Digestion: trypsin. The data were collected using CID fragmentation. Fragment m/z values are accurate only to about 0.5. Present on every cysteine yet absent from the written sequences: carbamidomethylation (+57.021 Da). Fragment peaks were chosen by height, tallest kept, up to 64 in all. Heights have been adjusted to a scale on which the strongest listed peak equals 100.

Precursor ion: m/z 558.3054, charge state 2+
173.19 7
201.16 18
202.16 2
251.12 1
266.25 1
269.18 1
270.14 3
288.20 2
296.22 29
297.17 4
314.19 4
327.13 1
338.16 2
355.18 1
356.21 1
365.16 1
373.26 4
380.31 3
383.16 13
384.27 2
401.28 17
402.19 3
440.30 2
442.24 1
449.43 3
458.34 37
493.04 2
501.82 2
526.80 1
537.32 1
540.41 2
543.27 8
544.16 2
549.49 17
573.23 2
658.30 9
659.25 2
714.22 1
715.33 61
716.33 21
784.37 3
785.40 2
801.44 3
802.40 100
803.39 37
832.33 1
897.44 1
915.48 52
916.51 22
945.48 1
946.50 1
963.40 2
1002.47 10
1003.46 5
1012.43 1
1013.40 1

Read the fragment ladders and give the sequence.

From precursor m/z 558.3054 and charge 2+, the neutral mass comes to 1114.596 Da.

Series: y; read from: C-terminus; start: water plus a proton (19.018):
y2 266.25: +247.23 = a gap (could be C(+57.02) + S, in either order)
y3 380.31: +114.06 = N
y4 543.27: +162.96 = Y
y5 658.30: +115.03 = D
y6 715.33: +57.03 = G
y7 802.40: +87.07 = S
y8 915.48: +113.08 = L/I
y9 1002.47: +86.99 = S
From the end of the y ladder to the whole peptide (MH+): 113.13 = L/I

With a proton (1.007) as the starting point, the b ladder from the N-terminus reads:
b2 201.16: +200.15 = a gap (could be A + E, or L/I + S, or T + V, in either order)
b3 314.19: +113.03 = L/I
b4 401.28: +87.09 = S
b6 573.23: +171.95 = a gap (could be A + T, or D + G, in either order)
b? 963.40: +390.17 = a stretch of undetermined residues
Last b ion to whole peptide (MH+, less water): 134.19 = a stretch of undetermined residues

Joining the ladders at b 963.40 and y 266.25: 113.04 = L/I

That gives LSLSGDYNL(134.19 Da); these steps do not settle the rest. I and L are not distinguished.

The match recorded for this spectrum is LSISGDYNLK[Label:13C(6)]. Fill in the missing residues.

Gap 134.19 -> K[Label:13C(6)] (134.115)
Its calculated mass is 1114.597 Da, and the precursor gives 1114.596.

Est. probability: 0.99
Interpreted peaks:
173.19 → a2
201.16 → b2
266.25 → y2
296.22 → b3-H2O
314.19 → b3
373.26 → a4
380.31 → y3
383.16 → b4-H2O
384.27 → b4-H2O isotope
401.28 → b4
402.19 → b4 isotope
458.34 → b5 or y8 2+
501.82 → y9 2+
543.27 → y4
544.16 → y4 isotope
549.49 → precursor-H2O 2+
573.23 → b6
658.30 → y5
659.25 → y5 isotope
715.33 → y6
716.33 → y6 isotope
784.37 → y7-H2O
802.40 → y7
803.39 → y7 isotope
915.48 → y8
916.51 → y8 isotope
963.40 → b9
1002.47 → y9
1003.46 → y9 isotope